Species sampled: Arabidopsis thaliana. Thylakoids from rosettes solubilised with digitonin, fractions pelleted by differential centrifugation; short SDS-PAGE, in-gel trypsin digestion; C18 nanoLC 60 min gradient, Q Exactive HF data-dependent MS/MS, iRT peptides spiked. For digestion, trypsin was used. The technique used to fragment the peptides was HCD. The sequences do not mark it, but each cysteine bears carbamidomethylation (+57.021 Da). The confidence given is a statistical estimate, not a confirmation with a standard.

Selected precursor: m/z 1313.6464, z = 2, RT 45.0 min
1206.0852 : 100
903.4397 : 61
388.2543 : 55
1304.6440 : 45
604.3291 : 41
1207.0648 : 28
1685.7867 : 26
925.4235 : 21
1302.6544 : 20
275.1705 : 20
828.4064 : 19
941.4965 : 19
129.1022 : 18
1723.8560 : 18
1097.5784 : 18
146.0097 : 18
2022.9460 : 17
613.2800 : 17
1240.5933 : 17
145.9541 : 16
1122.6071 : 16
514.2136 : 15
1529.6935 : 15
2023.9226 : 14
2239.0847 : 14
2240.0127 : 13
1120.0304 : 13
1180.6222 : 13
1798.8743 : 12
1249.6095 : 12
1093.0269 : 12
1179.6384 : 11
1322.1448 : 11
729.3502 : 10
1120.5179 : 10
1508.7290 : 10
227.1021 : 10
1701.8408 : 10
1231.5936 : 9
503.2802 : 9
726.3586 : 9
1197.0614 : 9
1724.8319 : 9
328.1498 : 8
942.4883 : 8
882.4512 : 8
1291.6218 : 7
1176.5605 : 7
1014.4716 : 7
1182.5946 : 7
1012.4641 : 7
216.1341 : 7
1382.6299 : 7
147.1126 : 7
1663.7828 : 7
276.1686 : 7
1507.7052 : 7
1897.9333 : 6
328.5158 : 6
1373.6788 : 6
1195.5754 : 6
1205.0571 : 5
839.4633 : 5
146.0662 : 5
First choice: SKPETGEVIGVFESLQPSDTDLGAK and a sodium ion in place of a proton (+21.982 Da), position not fixed by the fragments
Reliability: fairly confident, 90%
Neutral mass: 2625.278 Da
Peaks accounted for: 129.1022: y1-H2O | 147.1126: y1 | 216.1341: b2 | 227.1021: int. PE | 275.1705: y3 | 328.1498: int. PET | 388.2543: y4 | 503.2802: y5 | 514.2136: int. PETGE | 604.3291: y6 | 613.2800: int. PETGEV | 729.3502: b7 | 828.4064: b8 | 903.4397: y9 | 941.4965: b9 | 1014.4716: y10-NH3 | 1093.0269: y21^2 | 1097.5784: b11 | 1120.0304: b21^2 | 1176.5605: b22^2 | 1197.0614: y23-H2O^2 | 1205.0571: b23^2 | 1206.0852: y23^2 | 1231.5936: y12 | 1240.5933: b24^2 | 1304.6440: precursor-H2O^2 | 1382.6299: y13 | 1529.6935: y14 | 1685.7867: y16 | 1723.8560: b16 | 1798.8743: y17 | 1897.9333: y18 | 2022.9460: b19